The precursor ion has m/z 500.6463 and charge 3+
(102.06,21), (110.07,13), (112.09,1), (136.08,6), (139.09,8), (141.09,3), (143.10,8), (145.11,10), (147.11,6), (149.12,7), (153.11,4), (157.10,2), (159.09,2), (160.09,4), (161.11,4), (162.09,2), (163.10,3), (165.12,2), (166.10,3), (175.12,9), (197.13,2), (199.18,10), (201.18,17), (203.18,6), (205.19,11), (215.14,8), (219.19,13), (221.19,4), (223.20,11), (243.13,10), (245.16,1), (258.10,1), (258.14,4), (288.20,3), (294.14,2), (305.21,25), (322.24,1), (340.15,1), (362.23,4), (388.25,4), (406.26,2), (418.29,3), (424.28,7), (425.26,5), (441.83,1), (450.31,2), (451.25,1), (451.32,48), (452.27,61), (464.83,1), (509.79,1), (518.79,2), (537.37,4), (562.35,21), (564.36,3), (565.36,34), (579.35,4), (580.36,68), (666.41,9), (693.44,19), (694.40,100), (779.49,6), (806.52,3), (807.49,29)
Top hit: [+304.2054]-FIELIEK[+304.2054], probable
Modified residues: an iTRAQ 8-plex tag on the N-terminus and an iTRAQ 8-plex tag on K7; Theoretical neutral mass: 1498.9220 Da; Precursor mass error: -3.3 ppm; Share of listed intensity explained: 69%; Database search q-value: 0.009; Protein: Elongation factor 1-alpha-like (A0A3Q1G054); Precursor neutral mass: 1498.917 Da; Order not shown by the fragments: none
Peaks accounted for: [(451.32, "y1"), (580.36, "y2"), (693.44, "y3"), (806.52, "y4"), (452.27, "b1"), (565.36, "b2"), (694.40, "b3"), (807.49, "b4"), (562.35, "y2-18"), (424.28, "a1"), (537.37, "a2"), (666.41, "a3"), (779.49, "a4"), (215.14, "int. IE-28"), (243.13, "int. IE"), (102.06, "immonium E"), (305.21, "cleaved tag")]

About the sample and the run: Organism(s): Acanthochromis polyacanthus. Sample conditions: material: whole brain; time: juvenile, 5 weeks old; extract: protein, tryptic peptides, SCX fractionated; mixed channels: control and elevated CO2 (short-term, long-term, inter-generational) for sensitive and tolerant parental phenotypes. Digested with trypsin. Spectra from Q Exactive HF.